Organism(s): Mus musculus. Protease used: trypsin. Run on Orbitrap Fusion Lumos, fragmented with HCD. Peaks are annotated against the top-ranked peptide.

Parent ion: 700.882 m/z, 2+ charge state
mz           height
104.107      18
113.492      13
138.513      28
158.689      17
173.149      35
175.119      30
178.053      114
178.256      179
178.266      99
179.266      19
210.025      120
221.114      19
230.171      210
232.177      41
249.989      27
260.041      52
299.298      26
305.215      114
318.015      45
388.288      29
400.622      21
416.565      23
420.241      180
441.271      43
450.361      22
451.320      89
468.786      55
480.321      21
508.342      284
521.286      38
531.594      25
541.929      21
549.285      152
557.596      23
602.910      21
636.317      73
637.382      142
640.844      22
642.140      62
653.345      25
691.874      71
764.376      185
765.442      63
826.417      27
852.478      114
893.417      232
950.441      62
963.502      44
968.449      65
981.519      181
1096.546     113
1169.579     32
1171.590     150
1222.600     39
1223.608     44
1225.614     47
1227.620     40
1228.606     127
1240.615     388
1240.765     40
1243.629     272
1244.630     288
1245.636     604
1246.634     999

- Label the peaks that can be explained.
  y1 at 451.320; y2 at 508.342; y3 at 637.382; y4 at 765.442; y5 at 852.478; y6 at 981.519; b1 at 420.241; b2 at 549.285; b3 at 636.317; b4 at 764.376; b5 at 893.417; b6 at 950.441; y6-H2O at 963.502; a2 at 521.286; parent-H2O^2 at 691.874; intact tag at 305.215

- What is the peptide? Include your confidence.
  (tmtpro)-DESQEGK(tmtpro)
Confidence in the match: firm

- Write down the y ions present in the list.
  y1, y2, y3, y4, y5 and y6.